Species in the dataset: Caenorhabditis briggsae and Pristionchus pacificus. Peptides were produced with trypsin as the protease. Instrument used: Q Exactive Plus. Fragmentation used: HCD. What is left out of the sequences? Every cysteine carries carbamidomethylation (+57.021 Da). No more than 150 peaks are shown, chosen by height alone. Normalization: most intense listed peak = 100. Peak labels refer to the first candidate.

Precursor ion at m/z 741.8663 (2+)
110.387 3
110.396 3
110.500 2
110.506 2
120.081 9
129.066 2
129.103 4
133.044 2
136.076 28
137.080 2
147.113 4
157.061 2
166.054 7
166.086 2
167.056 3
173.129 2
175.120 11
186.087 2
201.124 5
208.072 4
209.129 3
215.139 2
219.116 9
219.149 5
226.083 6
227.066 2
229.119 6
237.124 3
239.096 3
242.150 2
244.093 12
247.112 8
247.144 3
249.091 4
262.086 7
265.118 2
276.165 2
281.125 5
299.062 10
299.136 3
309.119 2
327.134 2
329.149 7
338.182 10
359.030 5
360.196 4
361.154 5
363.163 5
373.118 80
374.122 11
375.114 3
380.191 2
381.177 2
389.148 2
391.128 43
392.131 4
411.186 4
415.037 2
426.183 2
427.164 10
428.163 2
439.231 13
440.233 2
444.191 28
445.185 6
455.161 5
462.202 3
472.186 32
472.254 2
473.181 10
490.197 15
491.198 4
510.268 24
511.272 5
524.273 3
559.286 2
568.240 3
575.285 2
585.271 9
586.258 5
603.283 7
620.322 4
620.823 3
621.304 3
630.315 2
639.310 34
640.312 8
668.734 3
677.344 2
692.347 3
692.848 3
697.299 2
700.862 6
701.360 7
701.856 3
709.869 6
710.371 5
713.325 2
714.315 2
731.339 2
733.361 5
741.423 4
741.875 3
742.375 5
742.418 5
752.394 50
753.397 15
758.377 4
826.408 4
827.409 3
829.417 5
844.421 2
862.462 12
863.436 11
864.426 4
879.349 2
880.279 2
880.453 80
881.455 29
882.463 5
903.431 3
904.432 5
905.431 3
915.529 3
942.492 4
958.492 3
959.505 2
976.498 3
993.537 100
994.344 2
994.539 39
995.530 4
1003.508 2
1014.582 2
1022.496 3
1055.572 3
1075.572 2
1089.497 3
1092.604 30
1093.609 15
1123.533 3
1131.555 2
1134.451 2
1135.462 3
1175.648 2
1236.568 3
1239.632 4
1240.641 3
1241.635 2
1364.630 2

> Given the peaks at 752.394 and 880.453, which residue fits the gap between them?
Observed difference: 128.059. Matching residue: glutamine (Q). Residue mass: 128.059.

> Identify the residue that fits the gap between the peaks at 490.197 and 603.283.
The residue matching the gap of 113.086 is leucine or isoleucine (L/I), residue mass 113.084.

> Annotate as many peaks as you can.
136.076 = imm(Y) | 137.080 = imm(Y) 13C | 175.120 = y1 | 219.116 = int(M(+15.99)V-28) | 226.083 = b2-18 | 227.066 = b2-17 | 237.124 = int(TY-28) | 242.150 = int(LQ) | 244.093 = b2 | 247.112 = int(M(+15.99)V) | 262.086 = int(NM(+15.99)) | 265.118 = int(TY) | 338.182 = y2 | 360.196 = int(M(+15.99)VL) | 361.154 = int(NM(+15.99)V) | 373.118 = b3-18 | 374.122 = b3-18 13C | 391.128 = b3 | 392.131 = b3 13C | 439.231 = y3 | 440.233 = y3 13C | 462.202 = a4 | 472.186 = b4-18 | 490.197 = b4 | 491.198 = b4 13C | 510.268 = y4 | 511.272 = y4 13C | 575.285 = a5 | 585.271 = b5-18 | 586.258 = b5-17 | 603.283 = b5 | 620.322 = y10^2 | 620.823 = y10^2 13C | 621.304 = y5-18 | 639.310 = y5 | 640.312 = y5 13C | 677.344 = y11^2 | 709.869 = precursor-64^2 | 710.371 = precursor-64^2 13C | 713.325 = b6-18 | 714.315 = b6-17 | 731.339 = b6 | 752.394 = y6 | 753.397 = y6 13C | 826.408 = b7-18 | 827.409 = b7-18 13C | 844.421 = b7 | 880.453 = y7 | 881.455 = y7 13C | 882.463 = y7 13C2 | 993.537 = y8 | 994.539 = y8 13C | 1075.572 = y9-17 | 1092.604 = y9 | 1093.609 = y9 13C | 1175.648 = y10-64 | 1239.632 = y10 | 1240.641 = y10 13C | 1241.635 = y10 13C2

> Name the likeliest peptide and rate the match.
ENM(+15.99)VLQLEATYR (0.99)

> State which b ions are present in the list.
b2, b3, b4, b5, b6 and b7.

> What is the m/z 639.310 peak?
Ion: y5. m/z: 639.310. Corresponds to the last 5 residues (EATYR), charge 1+.